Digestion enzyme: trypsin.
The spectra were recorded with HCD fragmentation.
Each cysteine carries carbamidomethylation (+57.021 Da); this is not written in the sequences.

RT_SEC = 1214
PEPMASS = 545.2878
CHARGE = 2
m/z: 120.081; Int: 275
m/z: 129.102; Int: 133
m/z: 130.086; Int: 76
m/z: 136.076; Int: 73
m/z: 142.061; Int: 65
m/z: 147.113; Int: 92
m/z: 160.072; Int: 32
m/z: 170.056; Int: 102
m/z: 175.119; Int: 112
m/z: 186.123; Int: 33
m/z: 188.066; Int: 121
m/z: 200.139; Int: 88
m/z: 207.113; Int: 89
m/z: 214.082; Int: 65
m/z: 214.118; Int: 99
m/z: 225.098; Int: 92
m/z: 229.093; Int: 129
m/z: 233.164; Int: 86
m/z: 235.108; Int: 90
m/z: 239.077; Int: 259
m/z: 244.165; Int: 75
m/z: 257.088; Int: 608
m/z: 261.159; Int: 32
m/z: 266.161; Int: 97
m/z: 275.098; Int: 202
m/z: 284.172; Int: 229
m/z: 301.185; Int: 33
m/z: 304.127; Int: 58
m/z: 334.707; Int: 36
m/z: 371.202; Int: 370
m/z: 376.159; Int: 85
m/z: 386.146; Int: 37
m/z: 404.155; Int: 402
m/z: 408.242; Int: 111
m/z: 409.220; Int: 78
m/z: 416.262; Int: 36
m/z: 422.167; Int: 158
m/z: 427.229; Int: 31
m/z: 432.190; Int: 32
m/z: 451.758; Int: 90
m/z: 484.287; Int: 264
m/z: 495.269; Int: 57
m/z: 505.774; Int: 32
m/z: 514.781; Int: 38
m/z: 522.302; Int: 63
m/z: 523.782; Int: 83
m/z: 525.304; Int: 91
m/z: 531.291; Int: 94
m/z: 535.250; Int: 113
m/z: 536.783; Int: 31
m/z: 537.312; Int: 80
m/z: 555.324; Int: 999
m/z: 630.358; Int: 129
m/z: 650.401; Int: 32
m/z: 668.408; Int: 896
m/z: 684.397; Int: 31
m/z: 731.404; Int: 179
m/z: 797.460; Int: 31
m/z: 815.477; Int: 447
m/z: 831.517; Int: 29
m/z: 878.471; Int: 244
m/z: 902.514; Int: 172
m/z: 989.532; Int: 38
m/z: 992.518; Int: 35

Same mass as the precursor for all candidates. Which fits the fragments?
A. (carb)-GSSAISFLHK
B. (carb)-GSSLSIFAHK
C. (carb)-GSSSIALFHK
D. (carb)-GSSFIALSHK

The answer is D. Number of matched b and y ions: 10 for A, 10 for B, 10 for C and 17 for D.

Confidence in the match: almost certain, 99%
Fragment annotation:
imm. F	120.081
y1-18	129.102
y1-17	130.086
y1	147.113
a2	160.072
b2-18	170.056
b2	188.066
int. SF-28	207.113
int. SH	225.098
int. FI-28	233.164
int. SF	235.108
b3-18	257.088
int. FI	261.159
y2-18	266.161
b3	275.098
y2	284.172
y6^2	334.707
y3	371.202
b4-18	404.155
y7^2	408.242
int. ALSH	409.220
b4	422.167
y8^2	451.758
y4	484.287
y9^2	495.269
b5	535.250
y5-18	537.312
y5	555.324
y6-18	650.401
y6	668.408
y7-18	797.460
y7	815.477
y8	902.514
y9	989.532